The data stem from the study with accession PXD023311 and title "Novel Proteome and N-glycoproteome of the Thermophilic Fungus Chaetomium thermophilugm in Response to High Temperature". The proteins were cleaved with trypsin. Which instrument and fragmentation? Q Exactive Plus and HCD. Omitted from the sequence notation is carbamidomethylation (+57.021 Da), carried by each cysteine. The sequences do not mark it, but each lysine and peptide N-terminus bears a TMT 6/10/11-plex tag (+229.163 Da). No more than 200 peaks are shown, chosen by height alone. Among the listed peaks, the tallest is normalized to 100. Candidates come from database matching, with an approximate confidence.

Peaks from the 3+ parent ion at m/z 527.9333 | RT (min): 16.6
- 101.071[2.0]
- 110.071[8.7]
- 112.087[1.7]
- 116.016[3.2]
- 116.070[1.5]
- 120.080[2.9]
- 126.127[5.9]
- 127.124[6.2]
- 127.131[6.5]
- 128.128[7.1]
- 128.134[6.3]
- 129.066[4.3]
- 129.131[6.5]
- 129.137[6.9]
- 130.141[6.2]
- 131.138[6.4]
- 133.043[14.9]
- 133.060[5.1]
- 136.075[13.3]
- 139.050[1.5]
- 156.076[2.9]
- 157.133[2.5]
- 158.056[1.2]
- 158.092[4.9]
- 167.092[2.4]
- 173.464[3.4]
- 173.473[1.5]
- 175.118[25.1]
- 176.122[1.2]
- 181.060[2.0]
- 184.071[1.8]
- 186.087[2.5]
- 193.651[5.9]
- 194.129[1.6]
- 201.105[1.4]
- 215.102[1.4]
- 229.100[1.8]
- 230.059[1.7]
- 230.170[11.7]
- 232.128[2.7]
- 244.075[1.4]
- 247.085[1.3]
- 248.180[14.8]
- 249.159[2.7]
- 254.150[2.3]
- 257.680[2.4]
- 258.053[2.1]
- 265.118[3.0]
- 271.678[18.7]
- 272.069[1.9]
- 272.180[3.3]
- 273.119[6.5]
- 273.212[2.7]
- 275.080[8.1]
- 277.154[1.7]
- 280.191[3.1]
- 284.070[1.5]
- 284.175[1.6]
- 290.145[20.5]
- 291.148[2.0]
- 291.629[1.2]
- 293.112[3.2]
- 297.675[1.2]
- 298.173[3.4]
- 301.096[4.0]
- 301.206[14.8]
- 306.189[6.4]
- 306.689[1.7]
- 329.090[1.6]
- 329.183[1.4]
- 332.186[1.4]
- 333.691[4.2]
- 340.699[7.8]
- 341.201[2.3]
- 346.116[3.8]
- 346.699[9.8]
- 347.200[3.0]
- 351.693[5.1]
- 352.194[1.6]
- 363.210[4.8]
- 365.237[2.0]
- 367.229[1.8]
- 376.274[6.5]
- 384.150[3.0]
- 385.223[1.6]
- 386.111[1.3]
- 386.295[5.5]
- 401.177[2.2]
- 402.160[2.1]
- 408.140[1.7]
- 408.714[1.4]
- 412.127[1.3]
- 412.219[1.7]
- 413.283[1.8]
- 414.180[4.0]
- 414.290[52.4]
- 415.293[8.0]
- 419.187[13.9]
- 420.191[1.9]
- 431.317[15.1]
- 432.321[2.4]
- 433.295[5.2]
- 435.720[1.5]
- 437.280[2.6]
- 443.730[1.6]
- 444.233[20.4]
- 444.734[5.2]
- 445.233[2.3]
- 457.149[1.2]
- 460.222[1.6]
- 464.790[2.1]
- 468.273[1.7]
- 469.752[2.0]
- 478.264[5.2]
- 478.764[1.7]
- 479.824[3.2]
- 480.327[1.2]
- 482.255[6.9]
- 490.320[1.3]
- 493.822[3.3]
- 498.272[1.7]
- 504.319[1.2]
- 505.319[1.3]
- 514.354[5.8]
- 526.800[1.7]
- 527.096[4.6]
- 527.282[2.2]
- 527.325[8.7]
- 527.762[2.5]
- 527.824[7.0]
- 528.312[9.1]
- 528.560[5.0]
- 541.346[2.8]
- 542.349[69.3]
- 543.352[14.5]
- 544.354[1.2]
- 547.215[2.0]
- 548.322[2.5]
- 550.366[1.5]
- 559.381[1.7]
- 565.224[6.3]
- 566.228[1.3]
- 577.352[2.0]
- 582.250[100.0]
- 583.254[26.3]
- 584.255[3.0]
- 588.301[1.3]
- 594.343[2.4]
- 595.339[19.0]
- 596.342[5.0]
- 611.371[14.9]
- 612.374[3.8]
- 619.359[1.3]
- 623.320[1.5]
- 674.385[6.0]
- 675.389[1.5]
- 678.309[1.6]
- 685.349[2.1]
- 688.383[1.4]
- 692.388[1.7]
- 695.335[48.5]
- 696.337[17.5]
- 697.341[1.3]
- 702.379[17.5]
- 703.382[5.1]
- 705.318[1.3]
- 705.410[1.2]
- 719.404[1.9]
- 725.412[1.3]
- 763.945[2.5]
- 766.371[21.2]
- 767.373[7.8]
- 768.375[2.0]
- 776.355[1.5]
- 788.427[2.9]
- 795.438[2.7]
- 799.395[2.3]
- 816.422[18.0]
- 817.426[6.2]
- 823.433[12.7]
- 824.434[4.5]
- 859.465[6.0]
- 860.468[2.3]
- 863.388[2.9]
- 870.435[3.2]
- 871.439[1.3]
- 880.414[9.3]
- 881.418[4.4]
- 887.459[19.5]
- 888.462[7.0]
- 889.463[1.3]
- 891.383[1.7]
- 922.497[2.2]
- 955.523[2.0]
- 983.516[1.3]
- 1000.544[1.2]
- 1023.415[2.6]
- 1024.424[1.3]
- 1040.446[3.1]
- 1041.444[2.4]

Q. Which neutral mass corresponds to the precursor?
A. It comes to 1580.778 Da, via (m/z − 1.00728) × 3.

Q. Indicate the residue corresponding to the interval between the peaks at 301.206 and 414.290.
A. Difference 113.084, in line with leucine or isoleucine (L/I) (residue mass 113.084).

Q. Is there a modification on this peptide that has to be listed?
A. Modifications to report: none.

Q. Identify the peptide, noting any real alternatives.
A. AIQCNAIYEDR
Est. probability: 99%

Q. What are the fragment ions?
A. immonium Q (101.07); immonium R-NH3 (112.09); tag reporter (126.13); tag reporter (127.12); tag reporter (127.13); tag reporter (128.13); tag reporter (128.13); tag reporter (129.13); tag reporter (129.14); tag reporter (130.14); tag reporter (131.14); immonium C(cam) (133.04); immonium Y (136.08); y1-NH3+ (158.09); y1+ (175.12); y1+ isotope (176.12); internal NA (186.09); cleaved tag (230.17); internal CN-CO (247.09); internal IY-CO (249.16); internal YE-CO (265.12); y2-NH3+ (273.12); a1+ (273.21); internal CN (275.08); internal IY (277.15); y2+ (290.15); y2+ isotope (291.15); y4++ (291.63); internal YE (293.11); b1+ (301.21); internal CNA (346.12); a2+ (386.30); y3-H2O+ (401.18); y3-NH3+ (402.16); internal YED (408.14); b2+ (414.29); b2+ isotope (415.29); y3+ (419.19); y3+ isotope (420.19); a3+ (514.35); b3+ (542.35); b3+ isotope (543.35); b3+ 2nd isotope (544.35); y4-NH3+ (565.22); y4-NH3+ isotope (566.23); y4+ (582.25); y4+ isotope (583.25); y4+ 2nd isotope (584.26); a4+ (674.39); a4+ isotope (675.39); y5-NH3+ (678.31); b4-NH3+ (685.35); y5+ (695.34); y5+ isotope (696.34); y5+ 2nd isotope (697.34); b4+ (702.38); b4+ isotope (703.38); y6+ (766.37); y6+ isotope (767.37); y6+ 2nd isotope (768.38); a5+ (788.43); b5-NH3+ (799.40); b5+ (816.42); b5+ isotope (817.43); a6+ (859.47); a6+ isotope (860.47); y7-NH3+ (863.39); b6-NH3+ (870.44); b6-NH3+ isotope (871.44); y7+ (880.41); y7+ isotope (881.42); b6+ (887.46); b6+ isotope (888.46); b6+ 2nd isotope (889.46); b7-NH3+ (983.52); b7+ (1000.54); y8-NH3+ (1023.42); y8-NH3+ isotope (1024.42); y8+ (1040.45); y8+ isotope (1041.44)

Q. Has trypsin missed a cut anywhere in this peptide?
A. Zero.

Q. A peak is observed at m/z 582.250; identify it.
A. m/z 582.250 is assigned as y4+, that is, the last 4 residues (YEDR), charge 1+.

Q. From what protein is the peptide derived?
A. Argininosuccinate synthase (CTHT_0016030, G0S254, Chaetomium thermophilum), residues 101 to 111.

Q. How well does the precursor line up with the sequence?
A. Against the calculated m/z of 527.9346, the error is -2.5 ppm.